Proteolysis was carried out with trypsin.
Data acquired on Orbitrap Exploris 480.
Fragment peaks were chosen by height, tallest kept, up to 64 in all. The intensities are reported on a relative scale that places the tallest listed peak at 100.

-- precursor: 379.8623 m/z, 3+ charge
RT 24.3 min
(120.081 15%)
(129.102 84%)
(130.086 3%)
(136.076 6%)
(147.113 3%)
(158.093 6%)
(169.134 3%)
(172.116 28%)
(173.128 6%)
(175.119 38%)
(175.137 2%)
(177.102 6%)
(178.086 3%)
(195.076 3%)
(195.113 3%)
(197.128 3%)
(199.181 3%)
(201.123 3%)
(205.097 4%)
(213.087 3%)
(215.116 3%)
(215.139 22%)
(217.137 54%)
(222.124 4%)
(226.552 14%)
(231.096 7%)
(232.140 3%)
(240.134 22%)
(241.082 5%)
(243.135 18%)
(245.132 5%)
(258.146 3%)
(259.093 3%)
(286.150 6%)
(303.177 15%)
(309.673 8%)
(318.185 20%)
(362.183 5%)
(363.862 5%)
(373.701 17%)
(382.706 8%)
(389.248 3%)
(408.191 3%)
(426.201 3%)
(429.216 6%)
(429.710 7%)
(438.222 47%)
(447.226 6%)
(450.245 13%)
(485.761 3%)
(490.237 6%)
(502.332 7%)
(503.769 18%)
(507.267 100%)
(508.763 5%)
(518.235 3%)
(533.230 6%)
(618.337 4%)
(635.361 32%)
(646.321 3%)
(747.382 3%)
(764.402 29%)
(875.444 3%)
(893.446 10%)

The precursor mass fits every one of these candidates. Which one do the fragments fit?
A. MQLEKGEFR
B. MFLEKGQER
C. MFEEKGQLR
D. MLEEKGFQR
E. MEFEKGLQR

Option D. Matched b and y ions per candidate: 2 for A, 2 for B, 2 for C, 12 for D and 3 for E.

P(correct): 99%
Ions assigned:
y1: 175.119
y2: 303.177
y3: 450.245
y4: 507.267
y5: 635.361
y5++: 318.185
y6: 764.402
y6++: 382.706
y7: 893.446
y7++: 447.226
y8++: 503.769
b2: 245.132
y1-NH3: 158.093
y2-NH3: 286.150
y4-NH3: 490.237
y5-NH3: 618.337
y5-NH3++: 309.673
y6-NH3: 747.382
y6-H2O++: 373.701
y7-H2O: 875.444
y7-H2O++: 438.222
a2: 217.137
internal GF-CO: 177.102
internal GF: 205.097
internal LE-CO: 215.139
internal EE-CO: 231.096
internal EK-H2O: 240.134
internal EE-H2O: 241.082
internal LE: 243.135
internal EK: 258.146
internal EE: 259.093
imm(F): 120.081